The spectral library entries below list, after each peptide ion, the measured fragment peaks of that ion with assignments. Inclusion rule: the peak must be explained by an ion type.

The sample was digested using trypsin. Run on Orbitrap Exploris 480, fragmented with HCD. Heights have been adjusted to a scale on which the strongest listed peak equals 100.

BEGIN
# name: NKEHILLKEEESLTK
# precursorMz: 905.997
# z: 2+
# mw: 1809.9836
质荷比, 相对强度, 归属
110.0708, 21, Imm-H
129.1018, 72, y1-H2O
147.1125, 29, y1
226.1179, 25, b2-NH3
243.1447, 29, b2
248.1597, 62, y2
251.1493, 15, int HI
267.1080, 18, int EH
354.1765, 29, b3-H2O
361.2440, 17, y3
372.1866, 39, b3
380.1906, 17, int EHI
448.2743, 36, y4
481.2498, 18, a4
509.2445, 52, b4
577.3154, 24, y5
594.3327, 32, a5
622.3289, 70, b5
706.3597, 20, y6
720.4088, 36, y12++
735.4130, 47, b6
782.4196, 19, b13++
784.9247, 27, y13++
835.4045, 30, y7
848.5002, 42, b7
848.9750, 15, y14++
896.9949, 29, precursor-H2O++
897.4860, 74, precursor-NH3++
963.4945, 65, y8
1076.5839, 55, y9
1189.6641, 100, y10
1302.7465, 46, y11
1363.7133, 19, b11
1439.8104, 44, y12
1568.8412, 17, y13
END
Estimated confidence: 99%